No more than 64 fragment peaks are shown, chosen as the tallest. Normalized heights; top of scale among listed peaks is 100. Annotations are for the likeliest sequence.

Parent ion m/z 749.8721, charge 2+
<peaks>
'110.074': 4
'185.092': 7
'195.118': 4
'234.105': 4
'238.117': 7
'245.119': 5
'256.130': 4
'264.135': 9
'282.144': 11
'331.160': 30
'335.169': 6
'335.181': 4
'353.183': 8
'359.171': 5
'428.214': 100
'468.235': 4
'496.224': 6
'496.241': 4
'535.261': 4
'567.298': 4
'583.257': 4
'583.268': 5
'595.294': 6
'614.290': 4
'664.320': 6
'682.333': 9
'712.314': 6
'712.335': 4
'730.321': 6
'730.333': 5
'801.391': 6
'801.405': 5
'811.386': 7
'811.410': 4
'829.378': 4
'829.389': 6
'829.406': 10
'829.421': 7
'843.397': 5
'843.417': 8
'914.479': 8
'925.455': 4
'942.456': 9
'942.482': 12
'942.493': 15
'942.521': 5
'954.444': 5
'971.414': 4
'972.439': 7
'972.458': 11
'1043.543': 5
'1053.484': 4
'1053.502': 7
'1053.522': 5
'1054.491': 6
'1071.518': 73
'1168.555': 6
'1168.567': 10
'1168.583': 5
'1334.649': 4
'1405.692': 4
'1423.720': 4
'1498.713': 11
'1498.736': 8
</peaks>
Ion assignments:
  234.105 y3 +SAG
  331.160 y4 +P
  428.214 y5 +P
  595.294 b5
  682.333 b6 +S
  829.406 b7 +F
  942.482 b8 +I
  1071.518 b9 +E
  1168.583 b10 +P
  1423.720 b13 +PSA
  664.320 b6-H2O
  811.386 b7-H2O
  925.455 b8-NH3
  1053.522 b9-H2O
  1054.491 b9-NH3
  1334.649 b12-H2O
  1405.692 b13-H2O
  801.405 a7
  1498.736 parent
  185.092 PS internal
  238.117 PSA-H2O internal
  256.130 PSA internal
  264.135 PPS-H2O internal
  282.144 PPS internal
  353.183 PPSA internal
  359.171 PFN internal
  730.333 PFNHSF internal
  110.074 Imm-H
Best hit: VPFNHSFIEPPSAG
Est. probability: 99%
Elemental formula: C70H99N17O20
Theoretical neutral mass: 1497.7252 Da
Backbone bonds with an ion: 8 of 13
Organism: Homo sapiens
Neutral mass: 1497.730 Da
Order not shown by the fragments: V1-H5, S12-A13

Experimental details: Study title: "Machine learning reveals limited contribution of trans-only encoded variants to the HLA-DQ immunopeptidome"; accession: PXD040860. The sample material stems from Homo sapiens. Sample details: run type: fraction series; strain: IHW09084; material: HLA-homozygous B lymphoblastoid cells; medium: RPMI with 15% fetal bovine serum and sodium pyruvate; extract: HLA-DQ-bound peptides (SPVL3 antibody affinity eluate); fraction: RP-HPLC fraction 21. Measurement was carried out with no protease digestion. The experiment used TripleTOF 5600 as its mass spectrometer.